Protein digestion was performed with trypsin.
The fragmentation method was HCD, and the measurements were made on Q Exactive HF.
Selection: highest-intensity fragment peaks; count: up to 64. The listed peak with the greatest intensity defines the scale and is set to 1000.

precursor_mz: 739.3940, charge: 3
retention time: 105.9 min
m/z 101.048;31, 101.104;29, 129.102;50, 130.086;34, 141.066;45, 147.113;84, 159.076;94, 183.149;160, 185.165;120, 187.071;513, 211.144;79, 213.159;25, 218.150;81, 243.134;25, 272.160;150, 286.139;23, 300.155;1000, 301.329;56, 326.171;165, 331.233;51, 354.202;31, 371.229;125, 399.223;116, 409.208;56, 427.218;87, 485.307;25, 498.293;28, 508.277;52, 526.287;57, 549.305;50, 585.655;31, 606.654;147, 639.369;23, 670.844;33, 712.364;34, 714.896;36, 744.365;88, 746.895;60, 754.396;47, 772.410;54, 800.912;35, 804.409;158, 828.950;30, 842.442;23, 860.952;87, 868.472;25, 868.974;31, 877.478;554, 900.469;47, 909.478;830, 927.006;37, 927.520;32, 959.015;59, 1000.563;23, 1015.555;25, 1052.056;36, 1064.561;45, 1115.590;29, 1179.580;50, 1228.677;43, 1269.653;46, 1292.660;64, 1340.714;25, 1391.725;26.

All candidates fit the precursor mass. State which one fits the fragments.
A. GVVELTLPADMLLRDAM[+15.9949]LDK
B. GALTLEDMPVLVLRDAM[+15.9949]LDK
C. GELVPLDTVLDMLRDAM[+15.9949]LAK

Choice C, GELVPLDTVLDMLRDAM[+15.9949]LAK.

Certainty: fairly confident, 85%
Alternative assignments: GELVPLDTVLDM[+15.9949]LRDAMLAK (doubtful, 15%)
Peaks accounted for, taking the likeliest candidate: 129.102 is y1-H2O | 130.086 is y1-NH3 | 147.113 is y1 | 159.076 is a2 | 183.149 is int PL-CO | 185.165 is int LV-CO | 187.071 is b2 | 211.144 is int PL | 213.159 is int LV | 218.150 is y2 | 243.134 is int EL | 272.160 is a3 | 300.155 is b3 | 326.171 is int PLD | 331.233 is y3 | 371.229 is a4 | 399.223 is b4 | 427.218 is int PLDT | 485.307 is y5-CH4SO | 526.287 is int PLDTV | 549.305 is y5 | 639.369 is int PLDTVL | 714.896 is y13-CH4SO++ | 746.895 is y13++ | 772.410 is y14-CH4SO++ | 804.409 is y14++ | 828.950 is y15-CH4SO++ | 860.952 is y15++ | 877.478 is y16-CH4SO++ | 900.469 is y16-H2O++ | 909.478 is y16++ | 959.015 is y17++ | 1000.563 is y9-CH4SO | 1015.555 is y18++ | 1064.561 is y9 | 1115.590 is y10-CH4SO | 1179.580 is y10 | 1228.677 is y11-CH4SO | 1292.660 is y11 | 1391.725 is y12